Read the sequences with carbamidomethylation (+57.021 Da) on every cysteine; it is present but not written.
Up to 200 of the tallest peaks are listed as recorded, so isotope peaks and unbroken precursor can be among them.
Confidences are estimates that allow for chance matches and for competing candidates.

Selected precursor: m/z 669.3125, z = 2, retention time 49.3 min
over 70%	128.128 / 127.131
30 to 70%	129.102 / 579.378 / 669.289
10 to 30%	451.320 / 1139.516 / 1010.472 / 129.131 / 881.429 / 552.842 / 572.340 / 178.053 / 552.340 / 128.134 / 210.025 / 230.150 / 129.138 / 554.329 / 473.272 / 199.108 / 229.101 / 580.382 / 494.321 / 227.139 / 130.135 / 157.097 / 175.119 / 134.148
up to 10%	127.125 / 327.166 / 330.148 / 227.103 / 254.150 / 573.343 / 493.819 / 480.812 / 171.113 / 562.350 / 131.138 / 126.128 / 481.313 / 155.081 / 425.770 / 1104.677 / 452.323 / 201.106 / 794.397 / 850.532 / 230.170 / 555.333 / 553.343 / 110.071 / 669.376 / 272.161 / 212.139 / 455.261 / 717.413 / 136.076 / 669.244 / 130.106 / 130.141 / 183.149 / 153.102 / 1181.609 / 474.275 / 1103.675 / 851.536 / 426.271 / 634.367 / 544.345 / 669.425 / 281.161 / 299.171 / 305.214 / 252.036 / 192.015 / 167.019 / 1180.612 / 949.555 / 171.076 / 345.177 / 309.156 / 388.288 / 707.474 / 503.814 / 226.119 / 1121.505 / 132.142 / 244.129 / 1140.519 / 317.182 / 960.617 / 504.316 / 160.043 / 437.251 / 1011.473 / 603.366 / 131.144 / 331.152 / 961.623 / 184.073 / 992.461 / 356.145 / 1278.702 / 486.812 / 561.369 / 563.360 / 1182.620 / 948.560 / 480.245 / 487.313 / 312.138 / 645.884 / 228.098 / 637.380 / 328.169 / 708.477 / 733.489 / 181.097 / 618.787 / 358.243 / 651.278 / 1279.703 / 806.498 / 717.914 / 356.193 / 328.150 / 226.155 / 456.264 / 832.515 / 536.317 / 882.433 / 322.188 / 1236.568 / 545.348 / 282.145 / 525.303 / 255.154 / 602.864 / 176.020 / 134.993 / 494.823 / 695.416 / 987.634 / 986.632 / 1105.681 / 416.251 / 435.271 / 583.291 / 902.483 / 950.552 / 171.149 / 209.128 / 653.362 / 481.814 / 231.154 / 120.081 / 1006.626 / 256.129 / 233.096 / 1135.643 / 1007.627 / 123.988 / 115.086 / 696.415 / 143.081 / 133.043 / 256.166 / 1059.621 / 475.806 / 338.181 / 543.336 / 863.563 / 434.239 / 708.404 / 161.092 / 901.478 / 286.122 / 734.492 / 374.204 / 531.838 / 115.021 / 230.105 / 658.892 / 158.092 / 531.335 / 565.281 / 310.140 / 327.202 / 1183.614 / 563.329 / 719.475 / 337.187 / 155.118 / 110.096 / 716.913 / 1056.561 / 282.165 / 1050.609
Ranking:
  TPEESCAQIFR - 90%
Modified residues: only the fixed ones
Monoisotopic mass: 1336.6082 Da
Matched intensity: 11%
Protein match: ATPase family, AAA domain containing 2B (Atad2b, E9Q166)
Residues: 813-823
Fragment annotation: y9 (1139.516) | y8 (1010.472) | y7 (881.429) | b2 (199.108) | y1 (175.119) | a2 (171.113) | y6 (794.397) | y5 (634.367) | y9-H2O (1121.505) | y9 13C (1140.519) | y8 13C (1011.473) | y8-H2O (992.461) | b2-H2O (181.097) | y10++ (618.787) | b3 (328.150) | y7 13C (882.433) | y2 (322.188) | y10 (1236.568) | y3 (435.271) | immonium F (120.081) | immonium C(cam) (133.043) | y1-NH3 (158.092) | b3-H2O (310.140) | y4 (563.329)

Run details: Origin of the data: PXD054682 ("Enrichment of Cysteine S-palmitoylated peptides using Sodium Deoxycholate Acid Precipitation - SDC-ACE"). Organisms in this study: Acyrthosiphon pisum and Mus musculus. Sample details: material: tissue membrane protein fraction (pooled TMT mix of six tissues); tmt channels: kidney, heart, brain, liver, brown adipose tissue, white adipose tissue (2 replicates each), tissue mixture; extract: SDC-ACE enriched de-palmitoylated peptides; method: TMTpro labelling, high pH RP fractionation, Orbitrap Exploris 480, HCD; fraction: high pH fraction 01. The proteins were cleaved with trypsin. The experiment used HCD for fragmentation.